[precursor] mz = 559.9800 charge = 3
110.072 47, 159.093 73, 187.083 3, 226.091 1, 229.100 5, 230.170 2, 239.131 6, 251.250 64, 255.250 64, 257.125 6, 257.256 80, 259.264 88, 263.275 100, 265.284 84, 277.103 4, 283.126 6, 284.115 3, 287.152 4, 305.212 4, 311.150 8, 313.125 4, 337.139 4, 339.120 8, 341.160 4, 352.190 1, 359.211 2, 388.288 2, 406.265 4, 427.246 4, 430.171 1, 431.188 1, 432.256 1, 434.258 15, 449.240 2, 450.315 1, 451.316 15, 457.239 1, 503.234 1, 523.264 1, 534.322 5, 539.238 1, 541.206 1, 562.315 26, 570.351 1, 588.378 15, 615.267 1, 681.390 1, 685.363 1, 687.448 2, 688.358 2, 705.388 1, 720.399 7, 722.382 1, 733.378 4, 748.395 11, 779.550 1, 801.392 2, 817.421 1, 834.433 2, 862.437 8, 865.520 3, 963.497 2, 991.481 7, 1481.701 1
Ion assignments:
  110.072 H immonium
  159.093 W immonium
  305.212 whole tag
  406.265 a_1
  430.171 internal WNE
  434.258 b_1
  451.316 y_1
  534.322 a_2
  562.315 b_2
  588.378 y_2
  687.448 y_3
  720.399 a_3
  748.395 b_3
  862.437 b_4
  991.481 b_5
Sequence: [TMTpro]-EQWNEVHK[TMTpro], 99%
Molecular formula: C63[13C]14H118N16[15N]4O21 | Bonds covered: 7 of 7 | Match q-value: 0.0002

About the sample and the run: This sample is of Cricetulus griseus origin. Recorded for this sample: run type: fraction series; strain: CHO-K1 GS; material: cells; extract: tryptic peptides, high pH reversed-phase fraction; fraction: fraction 2. Proteins were subjected to digestion with trypsin. The measurements were made on timsTOF Pro.